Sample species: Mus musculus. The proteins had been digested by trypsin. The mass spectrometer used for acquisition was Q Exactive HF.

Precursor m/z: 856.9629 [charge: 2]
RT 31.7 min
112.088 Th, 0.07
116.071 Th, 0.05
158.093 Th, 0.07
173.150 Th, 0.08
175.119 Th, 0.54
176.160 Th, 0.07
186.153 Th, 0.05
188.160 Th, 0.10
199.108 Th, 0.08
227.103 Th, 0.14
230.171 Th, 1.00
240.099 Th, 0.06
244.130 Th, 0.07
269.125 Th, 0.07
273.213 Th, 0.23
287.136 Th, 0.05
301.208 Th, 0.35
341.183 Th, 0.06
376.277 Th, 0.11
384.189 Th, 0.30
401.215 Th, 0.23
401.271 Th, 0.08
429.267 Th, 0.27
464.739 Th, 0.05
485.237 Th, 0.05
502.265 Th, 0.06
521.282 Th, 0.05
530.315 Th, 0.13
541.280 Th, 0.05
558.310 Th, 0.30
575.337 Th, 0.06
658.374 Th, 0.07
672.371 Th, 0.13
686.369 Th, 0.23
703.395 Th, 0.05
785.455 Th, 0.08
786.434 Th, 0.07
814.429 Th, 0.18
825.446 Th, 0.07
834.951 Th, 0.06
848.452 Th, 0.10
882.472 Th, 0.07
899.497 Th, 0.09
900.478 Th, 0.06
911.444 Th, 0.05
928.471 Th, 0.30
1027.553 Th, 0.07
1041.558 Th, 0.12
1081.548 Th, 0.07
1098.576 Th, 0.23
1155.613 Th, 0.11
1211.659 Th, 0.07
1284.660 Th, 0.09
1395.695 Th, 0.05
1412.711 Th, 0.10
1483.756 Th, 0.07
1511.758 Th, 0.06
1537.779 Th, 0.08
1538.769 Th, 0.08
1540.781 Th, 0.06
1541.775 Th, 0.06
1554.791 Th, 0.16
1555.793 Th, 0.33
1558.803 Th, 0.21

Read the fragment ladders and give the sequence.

Precursor neutral mass is 1711.911 Da (m/z 856.9629, charge state 2+).

Starting from water plus a proton (19.018), the y series reads from the C-terminus:
y1 175.119: +156.101 = R
y3 401.215: +226.096 = a gap that may be E + P (this step gives no order)
y4 502.265: +101.050 = T
y6 672.371: +170.106 = a gap that may be A + V, or G + L/I (this step gives no order)
y7 785.455: +113.084 = L/I
y8 899.497: +114.042 = N
y9 1027.553: +128.056 = Q
y10 1155.613: +128.060 = Q
y11 1284.660: +129.047 = E
y12 1412.711: +128.051 = Q
Delta mass, final y ion to intact peptide (MH+): 300.21 = A with the terminal +229.16

Reading the b ions from the N-terminus, with a proton (1.007) as the start:
b1 301.208: +300.201 = A with the terminal +229.16
b2 429.267: +128.059 = Q
b3 558.310: +129.043 = E
b4 686.369: +128.059 = Q
b5 814.429: +128.060 = Q
b6 928.471: +114.042 = N
b7 1041.558: +113.087 = L/I
b8 1098.576: +57.018 = G
b9 1211.659: +113.083 = L/I

These steps get as far as (tmt)-AQEQQNLGLT[gap 226.096]R, leaving the gaps open. Each L may be isoleucine.

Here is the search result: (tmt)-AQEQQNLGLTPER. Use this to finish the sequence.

PE accounts for the 226.096 gap (calc. 226.095).
The whole peptide comes to 1711.906 Da, against 1711.911 measured.

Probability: 99%
Assignments:
  112.09 imm(R-NH3)
  158.09 y1-NH3
  175.12 y1
  199.11 int(TP)
  227.10 int(PE)
  230.17 intact tag
  273.21 a1
  287.14 y2-NH3
  301.21 b1
  384.19 y3-NH3
  401.22 y3
  401.27 a2
  429.27 b2
  485.24 y4-NH3
  502.27 y4
  530.32 a3
  541.28 b3-NH3
  558.31 b3
  658.37 a4
  672.37 y6
  686.37 b4
  785.46 y7
  786.43 a5
  814.43 b5
  848.45 p-NH3^2
  882.47 y8-NH3
  899.50 y8
  900.48 a6
  911.44 b6-NH3
  928.47 b6
  1027.55 y9
  1041.56 b7
  1081.55 b8-NH3
  1098.58 b8
  1155.61 y10
  1211.66 b9
  1284.66 y11
  1395.70 y12-NH3
  1412.71 y12